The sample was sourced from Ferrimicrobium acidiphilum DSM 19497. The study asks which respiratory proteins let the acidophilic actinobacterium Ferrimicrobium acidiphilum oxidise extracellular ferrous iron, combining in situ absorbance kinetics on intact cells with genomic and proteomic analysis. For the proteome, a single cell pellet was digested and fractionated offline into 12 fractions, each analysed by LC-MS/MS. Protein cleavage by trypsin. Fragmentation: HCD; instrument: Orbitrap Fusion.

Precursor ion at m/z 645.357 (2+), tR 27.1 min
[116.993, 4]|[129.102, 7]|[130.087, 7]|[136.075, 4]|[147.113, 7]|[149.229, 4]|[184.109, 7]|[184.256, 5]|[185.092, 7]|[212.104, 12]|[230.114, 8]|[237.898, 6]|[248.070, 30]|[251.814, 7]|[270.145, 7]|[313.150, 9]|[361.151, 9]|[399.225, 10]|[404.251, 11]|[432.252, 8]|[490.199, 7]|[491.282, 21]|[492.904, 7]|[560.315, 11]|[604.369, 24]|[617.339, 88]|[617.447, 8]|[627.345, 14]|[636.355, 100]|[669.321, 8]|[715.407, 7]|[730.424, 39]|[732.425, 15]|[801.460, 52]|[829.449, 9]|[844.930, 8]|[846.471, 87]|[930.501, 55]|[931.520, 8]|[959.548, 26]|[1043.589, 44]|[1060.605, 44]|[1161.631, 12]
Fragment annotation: 147.113 [y1]; 404.251 [y4]; 491.282 [y5]; 604.369 [y6]; 732.425 [y7]; 846.471 [y8]; 959.548 [y9]; 1060.605 [y10]; 1161.631 [y11]; 230.114 [b2]; 129.102 [y1-H2O]; 130.087 [y1-NH3]; 715.407 [y7-NH3]; 829.449 [y8-NH3]; 212.104 [b2-H2O]; 313.150 [b3-H2O]; 669.321 [b6-NH3]; 636.355 [p-H2O^2+]
Leading candidate: QTTINQLSSGLK 0.99
Monoisotopic mass: 1288.6987 Da; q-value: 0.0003; Protein: Flagellin (hag, A0A0D8FYD3); Taxon: Ferrimicrobium acidiphilum; Precursor neutral mass: 1288.699 Da; Cleavage: one end was not made by the enzyme